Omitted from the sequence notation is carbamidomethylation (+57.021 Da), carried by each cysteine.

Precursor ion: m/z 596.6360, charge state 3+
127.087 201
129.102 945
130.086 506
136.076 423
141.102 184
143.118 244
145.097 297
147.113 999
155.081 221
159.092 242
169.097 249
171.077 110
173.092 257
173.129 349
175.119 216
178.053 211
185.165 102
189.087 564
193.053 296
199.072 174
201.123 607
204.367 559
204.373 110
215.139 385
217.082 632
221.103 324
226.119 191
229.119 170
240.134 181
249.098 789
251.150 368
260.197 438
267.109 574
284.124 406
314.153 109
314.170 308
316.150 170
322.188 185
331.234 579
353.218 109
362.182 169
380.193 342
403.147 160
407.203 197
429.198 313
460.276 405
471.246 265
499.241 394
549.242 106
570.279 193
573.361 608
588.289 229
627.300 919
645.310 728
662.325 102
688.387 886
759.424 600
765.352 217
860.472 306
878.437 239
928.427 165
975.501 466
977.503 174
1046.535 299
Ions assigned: 127.09 = internal GP-CO, 129.10 = y1-H2O, 130.09 = y1-NH3, 141.10 = internal PA-CO, 145.10 = internal TA-CO, 147.11 = y1, 155.08 = internal GP, 169.10 = internal PA, 173.09 = internal TA, 189.09 = internal DT-CO, 199.07 = internal DT-H2O, 201.12 = internal DI-CO, 217.08 = internal DT, 226.12 = internal AGP, 229.12 = internal DI, 249.10 = b2-H2O, 251.15 = internal HL, 260.20 = y2, 267.11 = b2, 284.12 = internal PAD, 314.15 = b6-H2O++, 314.17 = internal IEA, 322.19 = internal LHA, 331.23 = y3, 362.18 = b3-H2O, 380.19 = b3, 403.15 = internal DTAD, 407.20 = b8++, 429.20 = internal ADIE, 460.28 = y4, 499.24 = b4-H2O, 570.28 = b5-H2O, 573.36 = y5, 588.29 = b5, 627.30 = b6-H2O, 645.31 = b6, 688.39 = y6, 759.42 = y7, 860.47 = y8, 928.43 = b9, 975.50 = y9, 1046.54 = y10
Candidate sequences:
* EHLHAGPADTADIEALK: 99%
Modifications: none
Formula: C77H122N22O27
Theoretical neutral mass: 1786.8850 Da
Intensity explained: 77%
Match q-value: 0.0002

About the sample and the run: Digestion: trypsin. Analysis was carried out on Q Exactive.